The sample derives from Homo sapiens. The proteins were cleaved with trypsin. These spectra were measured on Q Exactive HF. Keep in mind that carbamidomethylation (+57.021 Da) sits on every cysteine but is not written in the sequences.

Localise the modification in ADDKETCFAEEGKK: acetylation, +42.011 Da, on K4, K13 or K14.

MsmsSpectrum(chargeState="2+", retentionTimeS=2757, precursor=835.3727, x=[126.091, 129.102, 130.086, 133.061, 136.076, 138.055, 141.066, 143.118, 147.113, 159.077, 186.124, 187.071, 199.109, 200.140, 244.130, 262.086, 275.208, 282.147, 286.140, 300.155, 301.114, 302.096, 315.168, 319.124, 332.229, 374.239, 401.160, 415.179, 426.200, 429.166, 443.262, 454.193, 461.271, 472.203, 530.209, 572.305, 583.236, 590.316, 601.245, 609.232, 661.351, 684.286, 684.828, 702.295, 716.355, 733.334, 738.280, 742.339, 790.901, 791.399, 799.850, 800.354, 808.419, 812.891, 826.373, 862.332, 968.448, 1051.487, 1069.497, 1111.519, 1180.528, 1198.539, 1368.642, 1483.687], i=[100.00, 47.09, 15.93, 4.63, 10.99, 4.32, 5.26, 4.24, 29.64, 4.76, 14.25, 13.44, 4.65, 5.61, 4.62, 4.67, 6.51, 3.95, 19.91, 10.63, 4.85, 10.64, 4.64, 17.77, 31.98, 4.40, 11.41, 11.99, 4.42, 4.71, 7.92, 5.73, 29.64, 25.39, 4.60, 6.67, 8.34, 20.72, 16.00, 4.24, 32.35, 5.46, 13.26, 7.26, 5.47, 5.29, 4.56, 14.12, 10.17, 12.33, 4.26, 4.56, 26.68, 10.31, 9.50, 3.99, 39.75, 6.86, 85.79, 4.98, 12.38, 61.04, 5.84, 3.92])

The modification is on K4: ADDK(+42.01)ETCFAEEGKK. The modification must be on K4, not on K13, to fit y8 at 968.448, y9 at 1069.497 and y10 at 1198.539. K4 accounts for y8 at 968.448, y9 at 1069.497 and y10 at 1198.539, which K14 cannot do.

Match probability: 0.90
Fragment ions: imm(K(ac)-NH3) = 126.091, y1-H2O = 129.102, y1-NH3 = 130.086, imm(K(ac)) = 143.118, y1 = 147.113, a2 = 159.077, int GK = 186.124, b2 = 187.071, int TC = 262.086, y2 = 275.208, int DK(+42.01) = 286.140, int K(+42.01)E = 300.155, b3 = 302.096, int EGK = 315.168, y3 = 332.229, int DK(+42.01)E = 415.179, y4-H2O = 443.262, b4-H2O = 454.193, y4 = 461.271, b4 = 472.203, int DDK(+42.01)E = 530.209, y5-H2O = 572.305, b5-H2O = 583.236, y5 = 590.316, b5 = 601.245, y6 = 661.351, b6-H2O = 684.286, y11++ = 684.828, b6 = 702.295, y12-H2O++ = 733.334, y12++ = 742.339, y7-NH3 = 791.399, y13++ = 799.850, y13++ iso1 = 800.354, y7 = 808.419, precursor-H2O++ = 826.373, b7 = 862.332, y8 = 968.448, y9-H2O = 1051.487, y9 = 1069.497, y10-H2O = 1180.528, y10 = 1198.539, y11 = 1368.642